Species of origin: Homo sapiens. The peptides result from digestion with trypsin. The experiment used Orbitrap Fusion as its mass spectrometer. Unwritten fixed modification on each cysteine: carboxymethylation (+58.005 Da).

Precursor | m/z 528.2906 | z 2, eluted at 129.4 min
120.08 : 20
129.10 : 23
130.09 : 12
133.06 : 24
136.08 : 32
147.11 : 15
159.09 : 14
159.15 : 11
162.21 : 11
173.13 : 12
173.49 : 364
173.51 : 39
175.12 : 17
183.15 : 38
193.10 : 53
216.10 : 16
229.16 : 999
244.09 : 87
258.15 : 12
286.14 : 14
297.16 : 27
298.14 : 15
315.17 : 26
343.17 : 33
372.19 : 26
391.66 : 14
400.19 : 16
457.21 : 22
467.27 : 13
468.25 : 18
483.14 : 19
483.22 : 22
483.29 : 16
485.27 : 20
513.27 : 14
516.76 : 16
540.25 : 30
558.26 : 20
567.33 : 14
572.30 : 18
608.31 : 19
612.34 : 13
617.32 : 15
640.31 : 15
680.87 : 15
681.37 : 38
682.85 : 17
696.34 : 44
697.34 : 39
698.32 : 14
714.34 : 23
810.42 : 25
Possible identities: {"DQVNTVGIPI": "confident"}
Mods: none | Formula: C46H78N12O16 | Theoretical neutral mass: 1054.5659 Da | Explained intensity: 54% | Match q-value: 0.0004 | Protein: Ephrin type-A receptor 2 (EPHA2, P29317) | Residues: 967-976 | Taxon: Homo sapiens
Ions assigned: [(216.10, "a2"), (229.16, "y2"), (244.09, "b2"), (258.15, "internal TVG"), (315.17, "a3"), (343.17, "b3"), (372.19, "internal NTVG"), (457.21, "b4"), (540.25, "b5-H2O"), (558.26, "b5"), (640.31, "b6-NH3"), (696.34, "b7-H2O"), (714.34, "b7")]